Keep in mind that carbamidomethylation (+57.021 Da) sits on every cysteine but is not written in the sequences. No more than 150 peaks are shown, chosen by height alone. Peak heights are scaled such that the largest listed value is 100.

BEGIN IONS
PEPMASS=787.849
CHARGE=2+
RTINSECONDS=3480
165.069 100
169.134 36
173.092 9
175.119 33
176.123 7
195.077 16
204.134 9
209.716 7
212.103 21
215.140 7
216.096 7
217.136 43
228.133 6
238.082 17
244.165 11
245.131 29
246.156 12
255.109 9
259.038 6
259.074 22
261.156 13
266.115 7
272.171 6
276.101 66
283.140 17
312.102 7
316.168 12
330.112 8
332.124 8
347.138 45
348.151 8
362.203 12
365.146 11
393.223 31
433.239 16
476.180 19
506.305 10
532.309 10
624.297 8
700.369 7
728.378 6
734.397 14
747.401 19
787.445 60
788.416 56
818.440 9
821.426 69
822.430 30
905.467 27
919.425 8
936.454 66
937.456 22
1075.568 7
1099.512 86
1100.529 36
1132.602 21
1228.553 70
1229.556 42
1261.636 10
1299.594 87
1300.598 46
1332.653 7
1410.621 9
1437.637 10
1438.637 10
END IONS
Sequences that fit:
1. M(+15.99)QAEYDSNNIFAR, confident
PTMs: oxidation on M1 | Molecular formula: C66H99N19O24S | Explained intensity: 54% | Backbone bonds with an ion: 10 of 12 | Measured neutral mass: 1573.683 Da | Order taken from the database: M1-Q2
Explained peaks: {"1299.594": "y11", "1099.512": "y9", "1228.553": "y10", "821.426": "y7", "936.454": "y8", "276.101": "b2", "1300.598": "y11 isotope", "347.138": "b3", "1229.556": "y10 isotope", "175.119": "y1", "393.223": "y3", "822.430": "y7 isotope", "259.074": "b2-NH3", "937.456": "y8 isotope", "212.103": "b2-CH4SO", "476.180": "b4", "283.140": "b3-CH4SO", "734.397": "y6", "246.156": "y2", "506.305": "y4", "1410.621": "y12-NH3", "919.425": "y8-NH3", "330.112": "b3-NH3", "176.123": "y1 isotope", "228.133": "internal NI"}

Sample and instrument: Taxonomy: Cupriavidus metallidurans CH34. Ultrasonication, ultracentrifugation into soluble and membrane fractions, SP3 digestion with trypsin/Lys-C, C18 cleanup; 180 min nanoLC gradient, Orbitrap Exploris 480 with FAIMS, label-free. Conditions of this sample: medium: Tris-buffered mineral salt medium with sodium gluconate. Digested with trypsin. Instrument and fragmentation method: Orbitrap Exploris 480, HCD.